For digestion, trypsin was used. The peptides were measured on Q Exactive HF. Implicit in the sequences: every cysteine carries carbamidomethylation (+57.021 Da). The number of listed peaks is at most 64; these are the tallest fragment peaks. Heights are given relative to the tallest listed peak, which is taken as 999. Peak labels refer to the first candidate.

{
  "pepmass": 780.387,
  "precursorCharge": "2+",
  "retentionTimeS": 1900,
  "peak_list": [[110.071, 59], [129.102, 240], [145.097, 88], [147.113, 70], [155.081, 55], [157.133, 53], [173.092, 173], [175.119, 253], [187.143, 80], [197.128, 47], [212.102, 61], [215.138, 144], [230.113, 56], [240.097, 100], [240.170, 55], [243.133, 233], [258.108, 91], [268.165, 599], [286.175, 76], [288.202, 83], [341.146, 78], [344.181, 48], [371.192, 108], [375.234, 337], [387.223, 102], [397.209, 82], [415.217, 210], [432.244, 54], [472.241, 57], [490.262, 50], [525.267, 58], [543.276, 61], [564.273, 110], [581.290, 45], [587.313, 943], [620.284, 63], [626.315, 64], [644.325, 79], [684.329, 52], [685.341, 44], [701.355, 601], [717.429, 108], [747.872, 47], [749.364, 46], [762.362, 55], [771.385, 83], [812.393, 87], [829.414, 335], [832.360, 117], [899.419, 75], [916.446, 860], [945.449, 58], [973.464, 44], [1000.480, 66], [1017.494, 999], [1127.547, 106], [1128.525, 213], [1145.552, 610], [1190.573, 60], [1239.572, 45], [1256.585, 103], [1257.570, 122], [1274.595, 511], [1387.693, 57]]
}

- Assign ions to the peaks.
  y(1): 175.119
y(2): 288.202
y(3): 375.234
y(4): 490.262
y(5): 587.313
y(6): 701.355
y(7): 829.414
y(8): 916.446
y(9): 1017.494
y(10): 1145.552
y(11): 1274.595
b(2): 173.092
b(3): 286.175
b(4): 415.217
b(5): 543.276
b(6): 644.325
b(9): 973.464
y(6)-NH3: 684.329
y(7)-NH3: 812.393
y(8)-NH3: 899.419
y(10)-H2O: 1127.547
y(10)-NH3: 1128.525
y(10)-H2O++: 564.273
y(11)-H2O: 1256.585
y(11)-NH3: 1257.570
y(12)-H2O++: 685.341
b(2)-H2O: 155.081
b(3)-H2O: 268.165
b(4)-H2O: 397.209
b(5)-H2O: 525.267
b(6)-H2O: 626.315
a(2): 145.097
a(4): 387.223
precursor-H2O++: 771.385
internal TI-CO: 187.143
internal TI-H2O: 197.128
internal NP: 212.102
internal TI: 215.138
internal QT: 230.113
internal EQ-H2O: 240.097
internal IE: 243.133
internal EQ: 258.108
internal TIE: 344.181
internal IEQ: 371.192
internal TIEQ: 472.241

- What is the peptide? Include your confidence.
  ATIEQTSQNPDSLR
Probability: 0.99

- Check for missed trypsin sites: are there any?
  None present.

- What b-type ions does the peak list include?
  b2, b3, b4, b5, b6 and b9.

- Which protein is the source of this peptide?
  Titin (A0A7M7QQV0), residues 702 to 715; number of other genes with the same peptide: 8.